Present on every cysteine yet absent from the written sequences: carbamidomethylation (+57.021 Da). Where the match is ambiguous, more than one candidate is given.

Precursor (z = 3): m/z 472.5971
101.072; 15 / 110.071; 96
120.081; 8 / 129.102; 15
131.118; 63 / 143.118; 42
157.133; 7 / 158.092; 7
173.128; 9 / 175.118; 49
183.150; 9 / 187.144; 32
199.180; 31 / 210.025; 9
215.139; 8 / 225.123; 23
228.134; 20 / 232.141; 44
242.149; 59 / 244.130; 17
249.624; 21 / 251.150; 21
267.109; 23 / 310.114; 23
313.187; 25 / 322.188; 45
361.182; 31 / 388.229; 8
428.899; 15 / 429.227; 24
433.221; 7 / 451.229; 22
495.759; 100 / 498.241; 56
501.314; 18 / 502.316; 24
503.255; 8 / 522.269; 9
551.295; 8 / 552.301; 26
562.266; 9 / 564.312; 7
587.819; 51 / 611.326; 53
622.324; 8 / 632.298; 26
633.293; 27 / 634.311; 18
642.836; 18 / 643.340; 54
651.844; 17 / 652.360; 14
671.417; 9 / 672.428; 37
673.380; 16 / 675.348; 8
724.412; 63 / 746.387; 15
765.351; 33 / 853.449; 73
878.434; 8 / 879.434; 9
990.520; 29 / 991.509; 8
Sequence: LQALHELLHEGR, confident, 99%
PTMs: none | Chemical formula: C62H102N20O18 | Theoretical neutral mass: 1414.7681 Da | Precursor error: +1.0 ppm | Intensity explained: 58% | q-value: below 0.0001 | From protein: Trehalose-6-phosphate synthase (RAM_44490, A0A9R0P710) | Protein's organism: Amycolatopsis mediterranei | Measured neutral mass: 1414.769 Da | Residues whose order the peaks leave open: none
Assigned peaks: 101.07 is immonium Q, 110.07 is immonium H, 158.09 is y1-NH3, 175.12 is y1, 225.12 is b2-NH3, 232.14 is y2, 242.15 is b2, 249.62 is y4 2+, 251.15 is internal-LH, 267.11 is internal-HE, 313.19 is b3, 322.19 is internal-ALH, 361.18 is y3, 451.23 is internal-ALHE, 495.76 is y8 2+, 498.24 is y4, 552.30 is y9 2+, 587.82 is y10 2+, 611.33 is y5, 643.34 is y11-NH3 2+, 651.84 is y11 2+, 675.35 is b6-NH3, 724.41 is y6, 853.45 is y7

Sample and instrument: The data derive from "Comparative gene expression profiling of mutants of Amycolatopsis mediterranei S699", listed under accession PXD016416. Species: Amycolatopsis mediterranei S699. Digestion was done with trypsin. The instrument was Q Exactive.